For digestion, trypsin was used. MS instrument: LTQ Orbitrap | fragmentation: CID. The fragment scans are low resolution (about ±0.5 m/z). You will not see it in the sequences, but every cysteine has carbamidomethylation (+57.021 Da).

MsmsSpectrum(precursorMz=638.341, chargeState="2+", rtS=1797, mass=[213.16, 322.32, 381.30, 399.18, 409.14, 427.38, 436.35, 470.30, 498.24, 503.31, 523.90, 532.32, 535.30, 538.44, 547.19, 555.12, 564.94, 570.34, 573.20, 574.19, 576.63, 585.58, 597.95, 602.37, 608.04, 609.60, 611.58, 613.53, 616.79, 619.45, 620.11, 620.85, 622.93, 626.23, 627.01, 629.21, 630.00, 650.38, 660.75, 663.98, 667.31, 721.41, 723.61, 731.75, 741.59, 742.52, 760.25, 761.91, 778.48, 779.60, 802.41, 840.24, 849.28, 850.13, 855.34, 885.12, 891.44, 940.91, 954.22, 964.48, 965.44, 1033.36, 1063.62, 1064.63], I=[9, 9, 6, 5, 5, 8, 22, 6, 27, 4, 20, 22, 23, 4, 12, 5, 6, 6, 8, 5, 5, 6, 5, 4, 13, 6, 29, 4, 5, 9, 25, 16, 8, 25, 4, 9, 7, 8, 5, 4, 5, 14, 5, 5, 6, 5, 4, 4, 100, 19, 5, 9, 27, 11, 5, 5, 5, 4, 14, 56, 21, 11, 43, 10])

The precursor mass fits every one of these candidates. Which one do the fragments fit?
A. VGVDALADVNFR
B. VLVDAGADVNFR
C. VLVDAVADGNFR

The answer is VLVDAGADVNFR, option B. b and y ion matches: 10 for A, 18 for B and 13 for C.

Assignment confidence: high, 99%
What each peak is: 213.16 = b2, 322.32 = y2, 399.18 = a4, 409.14 = b4-H2O, 427.38 = b4, 436.35 = y3, 470.30 = a5, 498.24 = b5, 532.32 = y10 2+, 535.30 = y4, 555.12 = b6, 626.23 = b7, 629.21 = precursor-H2O 2+, 650.38 = y5, 721.41 = y6, 760.25 = y7-H2O, 778.48 = y7, 779.60 = y7 M+1, 840.24 = b9, 849.28 = y8, 850.13 = y8 M+1, 964.48 = y9, 965.44 = y9 M+1, 1063.62 = y10, 1064.63 = y10 M+1